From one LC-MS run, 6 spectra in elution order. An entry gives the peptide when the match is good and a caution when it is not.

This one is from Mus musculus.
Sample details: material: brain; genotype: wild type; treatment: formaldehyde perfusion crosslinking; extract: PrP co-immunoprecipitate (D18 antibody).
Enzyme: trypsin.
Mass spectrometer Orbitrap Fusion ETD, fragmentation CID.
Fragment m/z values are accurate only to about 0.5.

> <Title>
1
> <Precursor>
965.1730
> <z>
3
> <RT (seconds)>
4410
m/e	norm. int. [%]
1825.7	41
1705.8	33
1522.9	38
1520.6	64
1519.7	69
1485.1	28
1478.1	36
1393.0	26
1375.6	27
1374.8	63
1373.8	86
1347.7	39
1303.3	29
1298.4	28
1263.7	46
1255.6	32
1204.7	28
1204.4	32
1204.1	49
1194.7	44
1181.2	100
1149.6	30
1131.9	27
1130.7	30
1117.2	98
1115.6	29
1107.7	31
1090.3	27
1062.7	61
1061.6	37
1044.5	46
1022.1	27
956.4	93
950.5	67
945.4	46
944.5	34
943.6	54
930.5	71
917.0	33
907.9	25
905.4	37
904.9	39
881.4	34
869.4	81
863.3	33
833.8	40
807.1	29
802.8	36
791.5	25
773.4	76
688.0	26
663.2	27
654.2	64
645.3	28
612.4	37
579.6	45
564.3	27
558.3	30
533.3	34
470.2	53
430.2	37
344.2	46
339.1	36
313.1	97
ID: not identified

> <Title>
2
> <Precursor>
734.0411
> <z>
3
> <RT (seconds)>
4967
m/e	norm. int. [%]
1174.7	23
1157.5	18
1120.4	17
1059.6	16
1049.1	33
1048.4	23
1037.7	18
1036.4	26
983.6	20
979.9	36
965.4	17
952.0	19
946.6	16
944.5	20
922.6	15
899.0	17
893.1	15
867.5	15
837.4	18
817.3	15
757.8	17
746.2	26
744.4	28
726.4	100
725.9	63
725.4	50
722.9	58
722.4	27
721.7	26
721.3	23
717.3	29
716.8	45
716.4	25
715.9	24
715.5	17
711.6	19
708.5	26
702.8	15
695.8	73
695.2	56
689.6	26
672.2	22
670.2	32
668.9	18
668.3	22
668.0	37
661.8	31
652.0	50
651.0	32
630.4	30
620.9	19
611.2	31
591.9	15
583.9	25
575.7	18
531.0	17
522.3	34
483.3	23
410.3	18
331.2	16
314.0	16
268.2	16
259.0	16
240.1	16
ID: DAAVM[+15.9949]AFGSILEGPEPNQLKP
Probability: 0.20
Next best: QQLLQQETQANTEIDAELK 0.05
More than one sequence is compatible with the scan.
Peak identities (first sequence): y9 979.9; y12 2+ 668.0; y13 2+ 711.6; b7 722.4

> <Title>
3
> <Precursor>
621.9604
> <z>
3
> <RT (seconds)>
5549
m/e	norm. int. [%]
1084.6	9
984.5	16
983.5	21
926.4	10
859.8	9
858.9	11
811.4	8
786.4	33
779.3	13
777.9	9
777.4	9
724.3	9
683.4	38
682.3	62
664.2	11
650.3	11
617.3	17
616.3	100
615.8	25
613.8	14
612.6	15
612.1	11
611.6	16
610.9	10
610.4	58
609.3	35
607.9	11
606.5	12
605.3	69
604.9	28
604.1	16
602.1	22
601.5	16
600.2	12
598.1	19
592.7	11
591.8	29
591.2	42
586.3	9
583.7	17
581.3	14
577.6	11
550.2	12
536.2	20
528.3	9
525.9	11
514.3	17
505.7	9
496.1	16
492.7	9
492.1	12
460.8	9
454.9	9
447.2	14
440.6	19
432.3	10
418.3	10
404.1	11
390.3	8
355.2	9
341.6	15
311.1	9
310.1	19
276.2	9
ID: GPSIQQAEM[+15.9949]GAAMDALEK at M+1
Probability: 0.40
Next best: GPSIQQAEMGAAM[+15.9949]DALEK at M+1 0.05
Too few site-determining ions to place the modification firmly.
Peak identities (first sequence): y2 276.2; y7 777.4; y11 2+ 591.2; b4 355.2; b7 682.3; b17 2+ 858.9; b8 or y15 2+ 811.4; parent-H2O 3+ 615.8

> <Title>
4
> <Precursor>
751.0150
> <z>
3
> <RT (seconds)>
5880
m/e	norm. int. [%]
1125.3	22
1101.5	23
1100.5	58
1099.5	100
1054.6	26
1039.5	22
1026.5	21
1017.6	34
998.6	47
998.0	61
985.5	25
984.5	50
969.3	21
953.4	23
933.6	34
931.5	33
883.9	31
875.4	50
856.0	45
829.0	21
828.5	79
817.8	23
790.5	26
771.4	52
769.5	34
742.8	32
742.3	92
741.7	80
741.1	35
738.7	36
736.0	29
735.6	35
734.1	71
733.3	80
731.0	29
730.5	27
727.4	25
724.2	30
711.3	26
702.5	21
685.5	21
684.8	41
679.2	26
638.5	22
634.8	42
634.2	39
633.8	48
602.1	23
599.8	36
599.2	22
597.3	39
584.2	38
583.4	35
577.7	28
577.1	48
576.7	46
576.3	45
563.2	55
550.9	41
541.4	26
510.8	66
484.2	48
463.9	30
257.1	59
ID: SSSDSVEEETVDSDTPPVLEK at M+1
Probability: 0.15
Next best: DVAEALRSDGHTDLSSLDMMS at M+1 0.10
More than one sequence is compatible with the scan.
Peak identities (first sequence): y10 2+ 550.9; b5 463.9; b6 563.2; b18 2+ 931.5

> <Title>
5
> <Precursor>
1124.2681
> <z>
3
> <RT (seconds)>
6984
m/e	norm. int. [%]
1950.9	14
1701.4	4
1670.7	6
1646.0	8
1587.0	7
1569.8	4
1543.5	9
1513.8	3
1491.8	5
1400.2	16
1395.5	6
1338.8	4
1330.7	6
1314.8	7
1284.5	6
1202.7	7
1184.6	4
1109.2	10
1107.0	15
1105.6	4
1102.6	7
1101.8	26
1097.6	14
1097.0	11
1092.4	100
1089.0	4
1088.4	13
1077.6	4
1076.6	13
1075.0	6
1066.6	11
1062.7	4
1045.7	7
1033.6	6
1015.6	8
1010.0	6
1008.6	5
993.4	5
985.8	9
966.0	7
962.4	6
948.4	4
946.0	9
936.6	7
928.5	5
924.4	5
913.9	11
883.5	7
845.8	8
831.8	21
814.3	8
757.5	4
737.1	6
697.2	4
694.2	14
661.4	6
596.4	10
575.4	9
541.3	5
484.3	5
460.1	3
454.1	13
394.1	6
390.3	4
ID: VALIGSPVDLTYRYDHLGDSPKILQDIASGR at M+1
Probability: 0.70
Peak identities: y4 390.3; y12 1284.5; y28 2+ 1543.5; b5 454.1; b6 541.3; b11 1066.6; b18 2+ or y27-H2O 3+ 985.8

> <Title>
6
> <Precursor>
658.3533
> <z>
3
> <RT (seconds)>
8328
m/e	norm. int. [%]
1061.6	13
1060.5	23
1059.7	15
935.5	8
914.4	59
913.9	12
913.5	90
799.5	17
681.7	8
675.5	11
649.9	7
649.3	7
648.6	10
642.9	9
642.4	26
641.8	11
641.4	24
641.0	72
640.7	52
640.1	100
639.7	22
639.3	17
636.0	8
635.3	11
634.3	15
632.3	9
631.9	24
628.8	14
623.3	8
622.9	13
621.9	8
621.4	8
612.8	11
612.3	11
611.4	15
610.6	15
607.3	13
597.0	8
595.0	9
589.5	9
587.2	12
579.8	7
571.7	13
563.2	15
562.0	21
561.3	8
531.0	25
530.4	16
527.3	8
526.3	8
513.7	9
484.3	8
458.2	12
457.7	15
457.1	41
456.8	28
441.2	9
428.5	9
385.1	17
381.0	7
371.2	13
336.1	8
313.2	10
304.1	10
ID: no reliable match